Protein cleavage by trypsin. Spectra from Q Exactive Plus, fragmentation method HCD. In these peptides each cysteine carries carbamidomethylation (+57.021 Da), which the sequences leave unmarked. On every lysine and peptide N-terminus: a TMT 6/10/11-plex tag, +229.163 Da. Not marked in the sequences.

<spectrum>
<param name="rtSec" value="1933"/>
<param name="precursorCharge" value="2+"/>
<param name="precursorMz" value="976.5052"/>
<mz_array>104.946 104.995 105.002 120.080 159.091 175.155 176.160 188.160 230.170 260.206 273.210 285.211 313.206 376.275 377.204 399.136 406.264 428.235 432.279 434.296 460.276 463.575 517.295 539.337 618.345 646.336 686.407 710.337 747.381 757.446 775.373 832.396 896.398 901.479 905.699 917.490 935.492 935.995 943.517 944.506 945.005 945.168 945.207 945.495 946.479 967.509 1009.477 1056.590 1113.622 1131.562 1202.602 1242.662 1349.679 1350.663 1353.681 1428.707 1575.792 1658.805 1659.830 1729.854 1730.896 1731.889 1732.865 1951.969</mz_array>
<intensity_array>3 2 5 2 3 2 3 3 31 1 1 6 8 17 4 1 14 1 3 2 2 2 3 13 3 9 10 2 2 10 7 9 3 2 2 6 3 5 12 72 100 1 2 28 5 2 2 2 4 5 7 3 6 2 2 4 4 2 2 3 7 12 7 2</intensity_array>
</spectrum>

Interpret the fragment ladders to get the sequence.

Precursor m/z = 976.5052, charge = 2+, neutral mass = 1950.996 Da.

y-ion series, C-terminus onward, starting at 19.018 (water plus a proton):
y1 376.275: +357.257 = K(+229.16)
y2 539.337: +163.062 = Y
y3 686.407: +147.070 = F
y4 757.446: +71.039 = A
y5 943.517: +186.071 = W
y6 1056.590: +113.073 = L/I
y7 1113.622: +57.032 = G
y8 1242.662: +129.040 = E
y? 1575.792: +333.130 = a gap (could be F + W, or M(+15.99) + W, in either order)
Step from the final y ion to the whole peptide (MH+): 376.21 = M(+15.99) with the terminal +229.16

Start at 1.007 (a proton) and follow the b series from the N-terminus:
b1 377.204: +376.197 = M(+15.99) with the terminal +229.16
b? 710.337: +333.133 = a gap (could be F + W, or M(+15.99) + W, in either order)
b? 896.398: +186.061 = a gap (could be W, or A + D, or E + G, in either order)
b? 1009.477: +113.079 = L/I

What the steps support is M[Oxidation](333.133 Da)EGLWAFYK; they leave the rest open. Any L could be I.

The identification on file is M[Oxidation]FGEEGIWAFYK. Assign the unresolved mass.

333.133: FGE, 333.132 by calculation
The whole peptide comes to 1950.996 Da, against 1950.996 measured.

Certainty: 99%
Peak labels:
Imm-F	120.080
Imm-W	159.091
cleaved tag	230.170
y1	376.275
b1	377.204
b2-CH4SO	460.276
b3-CH4SO	517.295
y2	539.337
b4-CH4SO	646.336
y3	686.407
b4	710.337
y4	757.446
b6-CH4SO	832.396
b6	896.398
y5	943.517
precursor-CH4SO 2+	944.506
precursor-CH4SO 2+ isotope	945.005
precursor-H2O 2+	967.509
b7	1009.477
y6	1056.590
y7	1113.622
b8-CH4SO	1131.562
b9-CH4SO	1202.602
y8	1242.662
y9-H2O	1353.681
y11	1575.792